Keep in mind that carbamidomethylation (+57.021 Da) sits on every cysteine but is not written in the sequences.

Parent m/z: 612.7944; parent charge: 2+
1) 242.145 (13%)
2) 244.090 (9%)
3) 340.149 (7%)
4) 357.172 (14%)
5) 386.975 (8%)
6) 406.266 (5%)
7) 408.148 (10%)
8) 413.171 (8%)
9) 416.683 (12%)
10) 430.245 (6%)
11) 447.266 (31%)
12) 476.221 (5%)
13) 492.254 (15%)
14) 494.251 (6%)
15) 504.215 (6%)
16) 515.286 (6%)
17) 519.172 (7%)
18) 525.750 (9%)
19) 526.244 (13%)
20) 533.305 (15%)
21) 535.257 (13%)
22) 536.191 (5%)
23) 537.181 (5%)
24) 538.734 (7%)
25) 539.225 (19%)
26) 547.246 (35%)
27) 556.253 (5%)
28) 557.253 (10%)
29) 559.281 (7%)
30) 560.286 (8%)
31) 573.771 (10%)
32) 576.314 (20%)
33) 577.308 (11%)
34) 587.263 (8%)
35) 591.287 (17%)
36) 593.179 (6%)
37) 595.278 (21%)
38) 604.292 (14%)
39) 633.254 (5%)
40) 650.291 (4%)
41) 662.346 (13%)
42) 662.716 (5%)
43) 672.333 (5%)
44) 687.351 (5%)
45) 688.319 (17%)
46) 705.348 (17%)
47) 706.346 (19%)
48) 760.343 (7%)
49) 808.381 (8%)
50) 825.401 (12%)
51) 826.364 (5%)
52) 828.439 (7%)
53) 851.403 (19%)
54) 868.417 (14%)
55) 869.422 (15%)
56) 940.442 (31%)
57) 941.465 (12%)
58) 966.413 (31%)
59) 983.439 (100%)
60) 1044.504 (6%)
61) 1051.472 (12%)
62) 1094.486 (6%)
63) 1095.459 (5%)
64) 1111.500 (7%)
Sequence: LQDYEEK(carb)TR - good, 85%
Elemental formula: C51H81N15O20; Monoisotopic mass: 1223.5782 Da; Matched intensity: 50%; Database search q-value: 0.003
Assignments:
1) 242.145 (13%) (b2)
2) 244.090 (9%) (internal-QD)
3) 340.149 (7%) (b3-17)
4) 357.172 (14%) (b3)
5) 386.975 (8%) (n/a)
6) 406.266 (5%) (n/a)
7) 408.148 (10%) (n/a)
8) 413.171 (8%) (n/a)
9) 416.683 (12%) (n/a)
10) 430.245 (6%) (y3-17)
11) 447.266 (31%) (y3)
12) 476.221 (5%) (n/a)
13) 492.254 (15%) (n/a)
14) 494.251 (6%) (n/a)
15) 504.215 (6%) (n/a)
16) 515.286 (6%) (n/a)
17) 519.172 (7%) (n/a)
18) 525.750 (9%) (b8^2)
19) 526.244 (13%) (n/a)
20) 533.305 (15%) (n/a)
21) 535.257 (13%) (n/a)
22) 536.191 (5%) (n/a)
23) 537.181 (5%) (internal-DYEE)
24) 538.734 (7%) (n/a)
25) 539.225 (19%) (n/a)
26) 547.246 (35%) (y8-18^2)
27) 556.253 (5%) (y8^2)
28) 557.253 (10%) (n/a)
29) 559.281 (7%) (y4-17)
30) 560.286 (8%) (n/a)
31) 573.771 (10%) (n/a)
32) 576.314 (20%) (y4)
33) 577.308 (11%) (n/a)
34) 587.263 (8%) (n/a)
35) 591.287 (17%) (n/a)
36) 593.179 (6%) (n/a)
37) 595.278 (21%) (n/a)
38) 604.292 (14%) (precursor-17^2)
39) 633.254 (5%) (n/a)
40) 650.291 (4%) (n/a)
41) 662.346 (13%) (n/a)
42) 662.716 (5%) (n/a)
43) 672.333 (5%) (n/a)
44) 687.351 (5%) (y5-18)
45) 688.319 (17%) (y5-17)
46) 705.348 (17%) (y5)
47) 706.346 (19%) (n/a)
48) 760.343 (7%) (n/a)
49) 808.381 (8%) (n/a)
50) 825.401 (12%) (n/a)
51) 826.364 (5%) (n/a)
52) 828.439 (7%) (n/a)
53) 851.403 (19%) (y6-17)
54) 868.417 (14%) (y6)
55) 869.422 (15%) (y6 iso1)
56) 940.442 (31%) (n/a)
57) 941.465 (12%) (n/a)
58) 966.413 (31%) (y7-17)
59) 983.439 (100%) (y7)
60) 1044.504 (6%) (n/a)
61) 1051.472 (12%) (n/a)
62) 1094.486 (6%) (y8-17)
63) 1095.459 (5%) (n/a)
64) 1111.500 (7%) (y8)

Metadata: The protease here was trypsin. Acquisition was done on maXis.